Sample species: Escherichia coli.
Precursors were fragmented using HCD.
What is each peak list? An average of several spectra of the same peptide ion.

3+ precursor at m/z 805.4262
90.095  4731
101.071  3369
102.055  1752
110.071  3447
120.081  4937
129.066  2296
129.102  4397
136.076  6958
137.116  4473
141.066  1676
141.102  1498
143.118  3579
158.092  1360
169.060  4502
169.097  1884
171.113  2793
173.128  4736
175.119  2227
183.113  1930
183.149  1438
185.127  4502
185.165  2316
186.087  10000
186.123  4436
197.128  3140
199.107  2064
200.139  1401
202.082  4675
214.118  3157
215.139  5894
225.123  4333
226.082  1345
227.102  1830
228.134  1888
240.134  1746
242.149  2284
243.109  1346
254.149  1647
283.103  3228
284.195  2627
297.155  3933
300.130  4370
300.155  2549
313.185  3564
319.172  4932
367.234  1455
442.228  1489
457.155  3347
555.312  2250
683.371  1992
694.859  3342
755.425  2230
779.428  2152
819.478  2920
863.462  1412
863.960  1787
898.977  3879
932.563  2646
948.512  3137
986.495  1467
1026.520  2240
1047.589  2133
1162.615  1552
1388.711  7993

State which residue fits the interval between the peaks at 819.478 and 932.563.
The distance between the peaks is 113.085, which fits the residue mass of leucine or isoleucine (L/I), 113.084.

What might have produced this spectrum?
GQNVTVISNLPEDDIK[Label:13C(6)15N(2)]QLEQR[Label:13C(6)15N(4)] (confident)

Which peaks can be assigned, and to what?
y_1: 185.127
y_2: 313.185
y_3: 442.228
y_4: 555.312
y_5: 683.371
y_6: 819.478
y_7: 932.563
y_8: 1047.589
y_9: 1162.615
y_11: 1388.711
y_11^2: 694.859
b_2: 186.087
b_3: 300.130
b_2-NH3: 169.060
b_3-NH3: 283.103
a_2: 158.092
PEDD internal: 457.155
Q immonium: 101.071
E immonium: 102.055